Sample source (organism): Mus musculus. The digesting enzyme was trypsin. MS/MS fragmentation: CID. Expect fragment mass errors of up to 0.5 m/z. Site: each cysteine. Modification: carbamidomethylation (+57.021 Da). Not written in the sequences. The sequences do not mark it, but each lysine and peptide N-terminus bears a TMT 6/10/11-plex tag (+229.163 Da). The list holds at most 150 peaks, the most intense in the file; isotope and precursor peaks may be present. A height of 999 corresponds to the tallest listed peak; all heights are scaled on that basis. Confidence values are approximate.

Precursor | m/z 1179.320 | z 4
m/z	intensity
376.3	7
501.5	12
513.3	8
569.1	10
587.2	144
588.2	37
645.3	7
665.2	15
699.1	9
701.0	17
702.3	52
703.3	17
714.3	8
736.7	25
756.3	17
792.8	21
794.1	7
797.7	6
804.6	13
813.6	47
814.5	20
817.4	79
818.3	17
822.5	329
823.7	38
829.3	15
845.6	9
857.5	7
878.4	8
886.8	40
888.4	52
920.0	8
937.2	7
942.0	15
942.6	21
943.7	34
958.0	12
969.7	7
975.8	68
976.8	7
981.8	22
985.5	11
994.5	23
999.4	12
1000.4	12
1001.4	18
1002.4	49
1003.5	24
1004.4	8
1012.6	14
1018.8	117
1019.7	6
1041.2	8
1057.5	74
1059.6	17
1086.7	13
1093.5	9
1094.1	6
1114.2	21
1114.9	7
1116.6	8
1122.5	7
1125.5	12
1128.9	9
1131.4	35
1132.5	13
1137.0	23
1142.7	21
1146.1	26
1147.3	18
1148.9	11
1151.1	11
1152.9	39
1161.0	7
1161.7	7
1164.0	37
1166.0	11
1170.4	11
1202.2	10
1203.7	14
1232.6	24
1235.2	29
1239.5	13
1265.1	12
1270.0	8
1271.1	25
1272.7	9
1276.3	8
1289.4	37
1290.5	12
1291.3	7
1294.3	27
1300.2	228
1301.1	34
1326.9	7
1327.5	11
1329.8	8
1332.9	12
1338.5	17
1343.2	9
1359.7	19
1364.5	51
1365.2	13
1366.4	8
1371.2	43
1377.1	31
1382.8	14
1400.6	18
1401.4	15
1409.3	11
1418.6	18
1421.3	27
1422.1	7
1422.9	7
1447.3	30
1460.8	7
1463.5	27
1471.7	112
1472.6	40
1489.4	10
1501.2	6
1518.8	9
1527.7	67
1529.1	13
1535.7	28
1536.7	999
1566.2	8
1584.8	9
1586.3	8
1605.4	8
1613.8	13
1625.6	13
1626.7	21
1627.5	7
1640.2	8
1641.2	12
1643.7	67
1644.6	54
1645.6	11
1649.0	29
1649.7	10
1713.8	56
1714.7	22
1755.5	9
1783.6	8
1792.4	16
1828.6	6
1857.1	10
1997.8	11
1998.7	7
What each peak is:
ion	m/z
y3	587.2
y4	702.3
y5	817.4
y6	888.4
y7	1002.4
y8	1131.4
y14	1643.7
y14++	822.5
y15++	886.8
y17++	994.5
b13	1713.8
b18++	1235.2
b21++	1421.3
b23++	1536.7
y14-NH3	1626.7
b11 or b22++	1471.7
y3 isotope	588.2
y4 isotope	703.3
y5 isotope	818.3
y7 isotope	1003.5
y8 isotope	1132.5
y14-NH3 isotope	1627.5
y14 isotope	1644.6
b13 isotope	1714.7
Leading candidate: IEELDQENEAALENGIKNEENTEPGAESAENADDPNK [secure, 99%]
Modified residues: only the fixed ones
Elemental formula: C187[13C]12H316N49[15N]3O79
Cleavages seen: 12 of 36
Protein: Matrin-3 (Matr3, Q8K310)
Position in protein: 719-755
Protein's organism: Mus musculus
Observed mass: 4713.251 Da
Order not shown by the fragments: I1-E13, N14-N18, P24-A29, P35-K37